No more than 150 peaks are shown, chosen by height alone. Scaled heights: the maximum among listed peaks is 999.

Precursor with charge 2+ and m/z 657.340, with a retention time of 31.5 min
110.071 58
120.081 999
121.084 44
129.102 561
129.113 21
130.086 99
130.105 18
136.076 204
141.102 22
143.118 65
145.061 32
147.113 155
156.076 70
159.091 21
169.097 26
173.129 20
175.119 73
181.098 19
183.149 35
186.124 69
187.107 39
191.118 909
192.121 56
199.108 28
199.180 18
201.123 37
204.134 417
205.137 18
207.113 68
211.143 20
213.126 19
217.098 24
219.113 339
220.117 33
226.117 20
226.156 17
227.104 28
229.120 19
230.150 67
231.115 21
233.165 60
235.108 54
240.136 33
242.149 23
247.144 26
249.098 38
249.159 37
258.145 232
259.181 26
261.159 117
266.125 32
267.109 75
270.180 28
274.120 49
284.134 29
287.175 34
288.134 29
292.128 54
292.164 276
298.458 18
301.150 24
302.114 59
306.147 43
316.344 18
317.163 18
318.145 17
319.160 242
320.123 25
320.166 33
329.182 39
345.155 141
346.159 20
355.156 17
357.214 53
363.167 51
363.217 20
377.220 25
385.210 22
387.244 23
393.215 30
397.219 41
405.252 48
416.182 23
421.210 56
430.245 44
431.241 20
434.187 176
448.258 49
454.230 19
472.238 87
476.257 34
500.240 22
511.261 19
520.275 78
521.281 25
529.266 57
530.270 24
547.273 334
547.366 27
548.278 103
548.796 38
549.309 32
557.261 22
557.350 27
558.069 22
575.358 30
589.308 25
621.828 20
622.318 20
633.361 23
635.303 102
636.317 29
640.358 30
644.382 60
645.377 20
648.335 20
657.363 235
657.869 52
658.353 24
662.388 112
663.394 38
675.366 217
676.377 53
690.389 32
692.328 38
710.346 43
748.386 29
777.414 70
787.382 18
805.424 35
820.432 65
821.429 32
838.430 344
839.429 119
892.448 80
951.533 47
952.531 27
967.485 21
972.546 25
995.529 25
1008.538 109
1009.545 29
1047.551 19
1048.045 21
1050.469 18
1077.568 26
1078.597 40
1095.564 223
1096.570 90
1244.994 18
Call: AFSGIYKLDDGK 0.99
Modified residues: none
Elemental formula: C60H92N14O19
Share of listed intensity explained: 71%
Backbone bonds with an ion: 11 of 11
Measured neutral mass: 1312.665 Da
Stretches of unproven order: none
Ions assigned: 147.113 = y1, 204.134 = y2, 319.160 = y3, 434.187 = y4, 547.273 = y5, 675.366 = y6, 838.430 = y7, 1008.538 = y9, 1095.564 = y10, 621.828 = y11(2+), 219.113 = b2, 306.147 = b3, 363.167 = b4, 476.257 = b5, 995.529 = b9, 129.102 = y1-18, 130.086 = y1-17, 186.124 = y2-18, 187.107 = y2-17, 301.150 = y3-18, 416.182 = y4-18, 529.266 = y5-18, 329.182 = y6-18(2+), 820.432 = y7-18, 1077.568 = y10-18, 288.134 = b3-18, 345.155 = b4-18, 191.118 = a2, 448.258 = a5, 648.335 = precursor-18(2+), 145.061 = int SG, 201.123 = int LD-28, 207.113 = int FS-28, 217.098 = int FS-18, 229.120 = int LD, 235.108 = int FS, 240.136 = int SGI-18, 258.145 = int SGI, 274.120 = int FSG-18, 292.128 = int FSG, 292.164 = int YK, 357.214 = int KLD, 405.252 = int IYK, 421.210 = int SGIY, 472.238 = int KLDD, 520.275 = int YKLD, 120.081 = immonium F, 136.076 = immonium Y, 121.084 = immonium F isotope, 130.105 = y1-18 isotope, 192.121 = a2 isotope, 205.137 = y2 isotope, 220.117 = b2 isotope, 320.166 = y3 isotope, 346.159 = b4-18 isotope, 521.281 = int YKLD isotope, 530.270 = y5-18 isotope, 548.278 = y5 isotope, 821.429 = y7-18 isotope, 839.429 = y7 isotope, 1009.545 = y9 isotope, 1096.570 = y10 isotope

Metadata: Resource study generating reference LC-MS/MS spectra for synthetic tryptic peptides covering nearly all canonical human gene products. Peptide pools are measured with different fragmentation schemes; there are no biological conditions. Sample details: run type: standard. For these spectra the fragmentation method was HCD. No biological sample was used; the peptides were synthesised.